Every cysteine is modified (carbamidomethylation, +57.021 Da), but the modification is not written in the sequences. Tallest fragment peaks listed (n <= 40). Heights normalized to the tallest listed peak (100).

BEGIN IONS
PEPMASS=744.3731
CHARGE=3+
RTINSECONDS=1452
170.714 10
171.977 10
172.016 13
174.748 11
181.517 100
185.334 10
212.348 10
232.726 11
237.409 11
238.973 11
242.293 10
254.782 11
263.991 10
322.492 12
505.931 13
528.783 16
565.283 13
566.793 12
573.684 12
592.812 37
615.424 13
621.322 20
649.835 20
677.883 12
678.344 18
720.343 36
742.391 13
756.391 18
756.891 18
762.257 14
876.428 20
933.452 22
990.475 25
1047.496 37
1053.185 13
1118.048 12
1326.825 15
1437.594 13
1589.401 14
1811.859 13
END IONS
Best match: AGPPRPPPTAGGGAGGGGVSSGWQR, probability 90%
Mods: none | Formula: C95H147N33O30 | Precursor mass error: -0.8 ppm | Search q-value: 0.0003 | Measured neutral mass: 2230.097 Da | Order not fixed by the main ion series: A1-G12, G13-A14, G18-V19, S20-R25
Annotated peaks: y6 (720.343) | y8 (876.428) | y9 (933.452) | y10 (990.475) | y11 (1047.496) | b12++ (528.783) | b14++ (592.812) | b15++ (621.322) | b16++ (649.835) | b17++ (678.344) | b19++ (756.391) | b19++ 13C (756.891)

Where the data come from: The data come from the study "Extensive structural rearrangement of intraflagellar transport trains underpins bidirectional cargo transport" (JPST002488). Material from Chlamydomonas reinhardtii was analysed. The sample: strain: CC-4422 (dhc1b-3, mt+); genotype: dhc1b-3 temperature-sensitive dynein-2 heavy chain mutant; material: cilia; treatment: 34 °C for 10 hours, in situ DSSO cross-linking; medium: Tris-acetate-phosphate (TAP); extract: DSSO cross-linked peptides, size exclusion chromatography fraction; fraction: SEC C4. Digest: trypsin. The instrument was Orbitrap Eclipse.